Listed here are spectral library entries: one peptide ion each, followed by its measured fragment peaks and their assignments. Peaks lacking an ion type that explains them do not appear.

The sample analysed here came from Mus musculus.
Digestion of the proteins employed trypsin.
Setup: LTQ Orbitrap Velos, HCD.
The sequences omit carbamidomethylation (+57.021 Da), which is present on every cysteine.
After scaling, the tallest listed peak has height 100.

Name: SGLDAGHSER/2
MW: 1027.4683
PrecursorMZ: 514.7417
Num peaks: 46
86.097 100 imm(L/I)
110.072 11 imm(H)
112.087 2 imm(R-NH3)
117.066 8 a2
143.118 14 internal GL-CO
145.061 12 b2
158.091 3 y1-NH3
159.076 4 internal DA-CO
167.092 2 internal GH-CO
171.113 7 internal GL
175.119 26 y1
187.072 3 internal DA
195.087 7 internal GH
201.123 3 internal LD-CO
217.080 2 internal SE
225.096 2 internal HS
229.118 9 internal LD
240.135 3 b3-H2O
258.145 9 b3
266.125 4 internal AGH
282.121 2 internal GHS
284.137 2 y5-H2O++
286.140 8 internal GLD
293.140 10 y5++
304.161 5 y2
328.659 11 y6++
353.157 6 internal AGHS
355.162 3 b4-H2O
373.172 8 b4
374.170 3 y3-NH3
377.165 2 y7-H2O++
381.150 4 internal DAGH
386.174 11 y7++
391.193 22 y3
442.713 3 y8++
471.225 3 y9++
511.231 2 y4-NH3
528.253 13 y4
567.267 1 y5-H2O
568.244 3 y5-NH3
585.274 34 y5
639.285 2 y6-NH3
656.310 33 y6
753.326 2 y7-H2O
754.317 2 y7-NH3
771.337 23 y7
Chance of being right: 0.99